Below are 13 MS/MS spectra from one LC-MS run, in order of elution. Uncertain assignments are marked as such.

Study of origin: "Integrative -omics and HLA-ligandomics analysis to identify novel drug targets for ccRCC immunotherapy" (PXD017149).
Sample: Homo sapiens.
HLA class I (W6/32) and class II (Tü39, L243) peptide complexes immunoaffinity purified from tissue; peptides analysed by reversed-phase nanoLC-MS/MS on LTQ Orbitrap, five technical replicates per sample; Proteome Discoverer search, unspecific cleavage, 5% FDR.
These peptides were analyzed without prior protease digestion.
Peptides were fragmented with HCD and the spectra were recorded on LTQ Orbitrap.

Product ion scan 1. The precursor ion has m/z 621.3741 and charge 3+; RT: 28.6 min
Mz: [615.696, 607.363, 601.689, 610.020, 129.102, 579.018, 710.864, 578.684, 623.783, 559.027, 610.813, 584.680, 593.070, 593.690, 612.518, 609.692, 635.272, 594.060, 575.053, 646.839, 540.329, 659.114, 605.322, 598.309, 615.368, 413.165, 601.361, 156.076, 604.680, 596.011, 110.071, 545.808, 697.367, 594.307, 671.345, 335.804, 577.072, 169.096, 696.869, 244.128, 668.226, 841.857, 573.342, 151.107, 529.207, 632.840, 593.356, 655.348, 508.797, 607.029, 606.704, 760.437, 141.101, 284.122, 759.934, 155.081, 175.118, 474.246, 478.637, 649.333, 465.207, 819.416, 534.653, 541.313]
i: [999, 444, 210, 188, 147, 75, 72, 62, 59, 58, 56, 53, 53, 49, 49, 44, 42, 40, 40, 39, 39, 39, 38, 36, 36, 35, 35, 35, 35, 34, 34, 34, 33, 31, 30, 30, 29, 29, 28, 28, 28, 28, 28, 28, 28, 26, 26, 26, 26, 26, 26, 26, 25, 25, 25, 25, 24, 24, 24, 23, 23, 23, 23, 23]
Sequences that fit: unidentified

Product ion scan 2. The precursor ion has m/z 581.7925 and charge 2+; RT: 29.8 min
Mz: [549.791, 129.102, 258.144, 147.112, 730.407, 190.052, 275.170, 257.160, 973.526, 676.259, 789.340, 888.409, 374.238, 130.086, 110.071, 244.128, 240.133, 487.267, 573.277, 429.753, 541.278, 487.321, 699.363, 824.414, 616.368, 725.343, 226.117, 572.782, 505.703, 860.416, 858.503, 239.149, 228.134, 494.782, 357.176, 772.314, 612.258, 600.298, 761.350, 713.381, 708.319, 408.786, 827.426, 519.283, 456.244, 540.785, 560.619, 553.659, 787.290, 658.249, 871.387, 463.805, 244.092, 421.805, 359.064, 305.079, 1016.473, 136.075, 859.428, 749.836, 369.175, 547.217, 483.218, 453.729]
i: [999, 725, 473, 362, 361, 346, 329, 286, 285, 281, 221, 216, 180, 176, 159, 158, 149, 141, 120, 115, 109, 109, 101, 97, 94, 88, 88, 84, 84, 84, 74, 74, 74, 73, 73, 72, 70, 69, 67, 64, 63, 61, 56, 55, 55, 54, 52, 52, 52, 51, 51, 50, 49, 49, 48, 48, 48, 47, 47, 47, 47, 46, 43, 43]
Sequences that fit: {"[Acetyl]-M[Oxidation]DKNELVQK": "99%"}
Peak assignments: parent-CH4SO^2 (549.791), y1-H2O (129.102), y2-NH3 (258.144), y1 (147.112), y6 (730.407), b1 (190.052), y2 (275.170), y2-H2O (257.160), y8 (973.526), b5 (676.259), b6 (789.340), b7 (888.409), y3 (374.238), y1-NH3 (130.086), internal DK (244.128), y8^2 (487.267), parent-NH3^2 (573.277), y7^2 (429.753), y4 (487.321), b7-CH4SO (824.414), y5 (616.368), b6-CH4SO (725.343), parent-H2O^2 (572.782), a7 (860.416), y7 (858.503), internal VQ (228.134), internal NEL (357.176), b6-NH3 (772.314), b5-CH4SO (612.258), a6 (761.350), y6-NH3 (713.381), internal NELV (456.244), b5-H2O (658.249), b7-NH3 (871.387), internal NE (244.092), b2 (305.079), b8 (1016.473), b3-CH4SO (369.175), b4 (547.217), b4-CH4SO (483.218)

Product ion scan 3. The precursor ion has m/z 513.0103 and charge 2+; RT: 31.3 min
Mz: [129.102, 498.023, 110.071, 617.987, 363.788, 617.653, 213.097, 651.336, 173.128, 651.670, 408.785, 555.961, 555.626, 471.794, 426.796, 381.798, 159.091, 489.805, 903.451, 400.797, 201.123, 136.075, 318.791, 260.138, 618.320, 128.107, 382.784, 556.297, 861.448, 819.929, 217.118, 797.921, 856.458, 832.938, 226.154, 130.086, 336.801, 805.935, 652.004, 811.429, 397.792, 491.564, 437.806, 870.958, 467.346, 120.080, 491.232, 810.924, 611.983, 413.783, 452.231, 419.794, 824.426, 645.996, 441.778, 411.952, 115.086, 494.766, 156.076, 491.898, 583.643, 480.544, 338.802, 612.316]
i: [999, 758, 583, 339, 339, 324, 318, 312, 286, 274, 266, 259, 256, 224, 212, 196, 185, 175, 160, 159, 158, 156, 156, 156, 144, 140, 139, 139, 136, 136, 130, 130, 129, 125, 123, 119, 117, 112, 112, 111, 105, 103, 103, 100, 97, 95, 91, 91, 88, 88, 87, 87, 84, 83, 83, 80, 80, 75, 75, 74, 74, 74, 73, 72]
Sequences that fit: no peptide assigned

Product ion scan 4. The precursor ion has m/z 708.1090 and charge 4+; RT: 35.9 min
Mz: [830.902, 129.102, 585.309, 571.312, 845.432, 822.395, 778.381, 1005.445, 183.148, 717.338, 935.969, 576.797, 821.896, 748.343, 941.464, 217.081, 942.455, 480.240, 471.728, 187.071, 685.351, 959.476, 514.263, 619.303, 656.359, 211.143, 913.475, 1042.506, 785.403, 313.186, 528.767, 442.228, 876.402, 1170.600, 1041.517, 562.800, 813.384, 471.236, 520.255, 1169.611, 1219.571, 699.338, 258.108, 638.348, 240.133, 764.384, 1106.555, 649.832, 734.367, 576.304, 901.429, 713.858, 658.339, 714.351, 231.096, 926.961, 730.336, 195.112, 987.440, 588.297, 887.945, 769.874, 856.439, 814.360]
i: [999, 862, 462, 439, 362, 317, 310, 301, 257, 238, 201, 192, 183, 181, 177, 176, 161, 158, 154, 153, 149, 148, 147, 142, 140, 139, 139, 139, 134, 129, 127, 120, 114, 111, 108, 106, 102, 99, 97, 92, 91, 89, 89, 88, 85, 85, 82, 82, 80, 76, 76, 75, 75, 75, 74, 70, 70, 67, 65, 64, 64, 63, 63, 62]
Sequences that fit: not identified

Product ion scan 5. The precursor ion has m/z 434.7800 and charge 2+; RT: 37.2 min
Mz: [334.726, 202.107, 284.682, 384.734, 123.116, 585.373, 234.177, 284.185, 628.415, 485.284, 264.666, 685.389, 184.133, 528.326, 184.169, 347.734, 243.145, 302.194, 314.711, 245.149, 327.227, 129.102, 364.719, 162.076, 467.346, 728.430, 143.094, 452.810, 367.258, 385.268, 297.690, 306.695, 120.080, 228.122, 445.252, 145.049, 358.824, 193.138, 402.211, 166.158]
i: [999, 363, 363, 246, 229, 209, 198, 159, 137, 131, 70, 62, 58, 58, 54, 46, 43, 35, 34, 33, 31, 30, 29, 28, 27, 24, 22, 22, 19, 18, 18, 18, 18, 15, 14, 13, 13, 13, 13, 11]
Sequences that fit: no confident match

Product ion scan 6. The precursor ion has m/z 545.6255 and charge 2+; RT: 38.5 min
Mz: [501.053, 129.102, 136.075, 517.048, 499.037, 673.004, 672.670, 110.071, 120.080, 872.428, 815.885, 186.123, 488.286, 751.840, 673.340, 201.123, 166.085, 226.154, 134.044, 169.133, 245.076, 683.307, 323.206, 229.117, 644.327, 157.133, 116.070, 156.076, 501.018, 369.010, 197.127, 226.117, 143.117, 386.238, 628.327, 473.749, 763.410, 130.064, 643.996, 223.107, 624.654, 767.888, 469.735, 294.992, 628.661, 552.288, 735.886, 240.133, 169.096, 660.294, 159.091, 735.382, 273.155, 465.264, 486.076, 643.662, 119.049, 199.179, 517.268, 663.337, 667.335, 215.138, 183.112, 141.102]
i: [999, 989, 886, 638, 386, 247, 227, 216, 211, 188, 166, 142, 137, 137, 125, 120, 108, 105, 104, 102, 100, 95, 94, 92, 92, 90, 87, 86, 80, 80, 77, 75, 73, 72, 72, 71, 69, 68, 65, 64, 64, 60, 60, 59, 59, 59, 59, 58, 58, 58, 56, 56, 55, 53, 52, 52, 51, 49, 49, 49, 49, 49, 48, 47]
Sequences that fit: not identified

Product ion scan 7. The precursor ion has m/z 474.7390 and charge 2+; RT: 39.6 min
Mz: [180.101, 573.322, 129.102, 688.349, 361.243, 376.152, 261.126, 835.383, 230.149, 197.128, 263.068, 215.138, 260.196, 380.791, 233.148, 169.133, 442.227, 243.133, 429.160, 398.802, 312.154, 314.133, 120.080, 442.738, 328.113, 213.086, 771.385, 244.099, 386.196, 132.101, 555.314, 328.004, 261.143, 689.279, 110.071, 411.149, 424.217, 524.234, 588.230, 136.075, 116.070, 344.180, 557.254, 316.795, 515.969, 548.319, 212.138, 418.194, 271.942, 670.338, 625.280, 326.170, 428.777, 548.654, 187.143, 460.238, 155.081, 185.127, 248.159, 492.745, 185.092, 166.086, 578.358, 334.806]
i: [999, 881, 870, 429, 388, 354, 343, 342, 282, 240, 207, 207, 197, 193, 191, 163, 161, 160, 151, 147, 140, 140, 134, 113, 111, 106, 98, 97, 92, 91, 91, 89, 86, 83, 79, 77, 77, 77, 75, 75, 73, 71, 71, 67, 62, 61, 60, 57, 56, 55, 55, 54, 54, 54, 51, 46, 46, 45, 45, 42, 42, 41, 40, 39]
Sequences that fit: {"LM[Oxidation]DPDTKL": "95%"}
Peak assignments: y5 (573.322), y6 (688.349), y3 (361.243), b3 (376.152), b2 (261.126), y7 (835.383), b2-CH4SO (197.128), y2 (260.196), internal PDTK (442.227), internal DPDT (429.160), b3-CH4SO (312.154), internal PDT (314.133), parent-CH4SO^2 (442.738), internal DPD (328.113), y7-CH4SO (771.385), y7-CH4SO^2 (386.196), y1 (132.101), y5-H2O (555.314), b6 (689.279), b5-CH4SO (524.234), b5 (588.230), y7^2 (418.194), y6-H2O (670.338), b6-CH4SO (625.280)

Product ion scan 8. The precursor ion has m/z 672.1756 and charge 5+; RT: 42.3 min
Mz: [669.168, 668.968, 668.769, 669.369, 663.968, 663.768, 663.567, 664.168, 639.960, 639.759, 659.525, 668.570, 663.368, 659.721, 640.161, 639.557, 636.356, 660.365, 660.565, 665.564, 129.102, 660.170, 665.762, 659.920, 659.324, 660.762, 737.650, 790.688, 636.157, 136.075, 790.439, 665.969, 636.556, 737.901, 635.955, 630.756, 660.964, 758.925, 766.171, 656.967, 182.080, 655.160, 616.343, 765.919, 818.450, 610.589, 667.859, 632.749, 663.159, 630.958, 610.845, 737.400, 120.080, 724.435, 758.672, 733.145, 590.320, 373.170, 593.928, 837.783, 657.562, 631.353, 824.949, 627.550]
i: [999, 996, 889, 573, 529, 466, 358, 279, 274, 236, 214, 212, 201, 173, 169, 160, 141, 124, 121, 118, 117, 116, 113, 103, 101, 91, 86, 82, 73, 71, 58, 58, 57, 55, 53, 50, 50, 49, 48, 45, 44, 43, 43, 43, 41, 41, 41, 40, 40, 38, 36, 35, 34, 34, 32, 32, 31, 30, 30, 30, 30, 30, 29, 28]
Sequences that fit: none found

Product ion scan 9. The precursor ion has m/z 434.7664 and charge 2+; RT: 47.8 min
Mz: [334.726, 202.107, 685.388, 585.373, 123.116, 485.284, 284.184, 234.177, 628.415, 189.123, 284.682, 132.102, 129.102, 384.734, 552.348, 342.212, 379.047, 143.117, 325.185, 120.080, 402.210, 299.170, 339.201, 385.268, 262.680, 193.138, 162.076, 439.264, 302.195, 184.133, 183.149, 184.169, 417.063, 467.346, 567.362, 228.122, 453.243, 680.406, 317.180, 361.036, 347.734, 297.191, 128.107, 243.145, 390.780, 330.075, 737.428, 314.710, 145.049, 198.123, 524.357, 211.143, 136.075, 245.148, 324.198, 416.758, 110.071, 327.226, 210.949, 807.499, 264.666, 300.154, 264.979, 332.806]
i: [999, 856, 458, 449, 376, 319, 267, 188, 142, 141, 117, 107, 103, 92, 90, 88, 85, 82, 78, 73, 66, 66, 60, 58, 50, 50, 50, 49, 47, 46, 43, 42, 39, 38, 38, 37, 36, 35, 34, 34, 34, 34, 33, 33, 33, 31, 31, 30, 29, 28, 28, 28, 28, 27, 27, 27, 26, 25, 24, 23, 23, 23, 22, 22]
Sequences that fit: {"KVNPIQGL": "85%", "another sequence or form": "15%"}
Peak assignments: y2 (189.123), y1 (132.102), b5 (552.348), b3 (342.212), b3-NH3 (325.185), y3-H2O (299.170), b4 (439.264), b6 (680.406), y3 (317.180), b7 (737.428), a5 (524.357), b2-NH3 (211.143), b3-H2O (324.198), y3-NH3 (300.154)

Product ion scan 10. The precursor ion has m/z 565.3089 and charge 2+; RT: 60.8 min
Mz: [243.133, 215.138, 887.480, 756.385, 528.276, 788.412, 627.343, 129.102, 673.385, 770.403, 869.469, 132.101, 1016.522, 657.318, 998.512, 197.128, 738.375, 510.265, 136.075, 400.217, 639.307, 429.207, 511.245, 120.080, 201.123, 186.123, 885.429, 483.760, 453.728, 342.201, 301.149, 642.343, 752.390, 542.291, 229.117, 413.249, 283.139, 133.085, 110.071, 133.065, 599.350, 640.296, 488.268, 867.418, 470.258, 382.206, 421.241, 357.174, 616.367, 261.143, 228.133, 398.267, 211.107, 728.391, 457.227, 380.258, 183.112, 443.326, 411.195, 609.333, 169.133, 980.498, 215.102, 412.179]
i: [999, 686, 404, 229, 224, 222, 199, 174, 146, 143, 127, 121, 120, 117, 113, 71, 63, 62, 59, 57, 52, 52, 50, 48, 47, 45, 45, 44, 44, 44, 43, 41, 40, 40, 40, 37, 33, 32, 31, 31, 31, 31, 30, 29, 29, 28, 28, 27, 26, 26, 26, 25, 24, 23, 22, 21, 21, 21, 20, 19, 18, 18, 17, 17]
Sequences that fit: {"IEVDGKQVEL": "90%"}
Peak assignments: b2 (243.133), a2 (215.138), y8 (887.480), y7 (788.412), y6 (673.385), b7 (770.403), b8 (869.469), y1 (132.101), y9 (1016.522), b9 (998.512), internal VDGK (400.217), internal DGKQ (429.207), internal EV-CO (201.123), internal GK (186.123), b3 (342.201), internal DGK (301.149), b6 (642.343), b7-H2O (752.390), internal EV (229.117), internal GKQV (413.249), y4 (488.268), y4-H2O (470.258), internal QVE (357.174), y5 (616.367), y2 (261.143), internal QV (228.133), internal EV-H2O (211.107), b4 (457.227), b9-H2O (980.498), internal VD (215.102)

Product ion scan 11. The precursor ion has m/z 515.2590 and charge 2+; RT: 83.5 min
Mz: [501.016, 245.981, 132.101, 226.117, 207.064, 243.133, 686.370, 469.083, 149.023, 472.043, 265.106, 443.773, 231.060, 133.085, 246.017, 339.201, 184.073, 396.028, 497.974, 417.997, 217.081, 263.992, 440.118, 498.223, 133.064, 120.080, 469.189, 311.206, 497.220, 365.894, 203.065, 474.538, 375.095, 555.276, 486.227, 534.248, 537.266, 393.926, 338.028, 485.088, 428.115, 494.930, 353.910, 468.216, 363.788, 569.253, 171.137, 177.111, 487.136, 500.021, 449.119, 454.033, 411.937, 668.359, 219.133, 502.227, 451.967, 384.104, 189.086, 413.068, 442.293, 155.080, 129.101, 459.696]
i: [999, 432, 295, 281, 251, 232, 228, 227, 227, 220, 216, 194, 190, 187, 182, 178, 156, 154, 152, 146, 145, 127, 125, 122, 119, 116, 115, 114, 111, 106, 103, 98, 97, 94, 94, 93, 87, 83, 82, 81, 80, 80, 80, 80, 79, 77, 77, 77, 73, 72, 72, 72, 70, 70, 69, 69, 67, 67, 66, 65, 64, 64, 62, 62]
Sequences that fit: {"DDLPGALSEL": "85%", "another sequence or form": "15%"}
Peak assignments: y1 (132.101), y2-H2O (243.133), y7 (686.370), b2 (231.060), b5 (498.223), a2 (203.065), b6 (569.253), y7-H2O (668.359)

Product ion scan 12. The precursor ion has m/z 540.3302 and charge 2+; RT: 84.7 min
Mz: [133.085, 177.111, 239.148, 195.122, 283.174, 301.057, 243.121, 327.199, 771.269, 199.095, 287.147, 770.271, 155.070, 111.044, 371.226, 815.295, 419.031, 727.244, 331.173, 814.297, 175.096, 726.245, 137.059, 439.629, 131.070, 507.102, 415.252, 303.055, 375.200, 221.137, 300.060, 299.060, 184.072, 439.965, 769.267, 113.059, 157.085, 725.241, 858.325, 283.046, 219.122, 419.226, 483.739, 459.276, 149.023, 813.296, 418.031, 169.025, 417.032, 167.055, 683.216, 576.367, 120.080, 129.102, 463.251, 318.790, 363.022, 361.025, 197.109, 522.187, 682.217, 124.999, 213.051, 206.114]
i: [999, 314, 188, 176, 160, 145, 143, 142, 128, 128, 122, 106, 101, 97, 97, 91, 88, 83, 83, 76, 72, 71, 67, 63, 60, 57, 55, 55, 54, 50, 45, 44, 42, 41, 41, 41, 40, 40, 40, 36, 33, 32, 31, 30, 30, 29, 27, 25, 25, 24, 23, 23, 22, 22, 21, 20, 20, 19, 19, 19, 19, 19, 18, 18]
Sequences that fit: not identified

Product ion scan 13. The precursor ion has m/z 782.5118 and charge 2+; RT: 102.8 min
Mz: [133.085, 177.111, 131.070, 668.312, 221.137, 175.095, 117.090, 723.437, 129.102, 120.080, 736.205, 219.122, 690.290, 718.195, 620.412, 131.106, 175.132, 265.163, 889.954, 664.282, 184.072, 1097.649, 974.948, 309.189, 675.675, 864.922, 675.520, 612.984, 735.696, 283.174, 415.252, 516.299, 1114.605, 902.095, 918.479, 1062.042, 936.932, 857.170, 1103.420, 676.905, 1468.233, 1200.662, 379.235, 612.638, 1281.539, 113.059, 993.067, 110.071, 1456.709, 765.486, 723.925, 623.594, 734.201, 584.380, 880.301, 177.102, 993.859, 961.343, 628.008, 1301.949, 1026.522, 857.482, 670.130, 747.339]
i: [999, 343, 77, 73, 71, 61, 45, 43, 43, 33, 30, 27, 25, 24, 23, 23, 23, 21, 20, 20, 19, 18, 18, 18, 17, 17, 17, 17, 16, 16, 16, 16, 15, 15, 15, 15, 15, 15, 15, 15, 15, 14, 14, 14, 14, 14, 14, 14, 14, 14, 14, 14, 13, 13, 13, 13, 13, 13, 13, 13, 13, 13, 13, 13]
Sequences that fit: no reliable match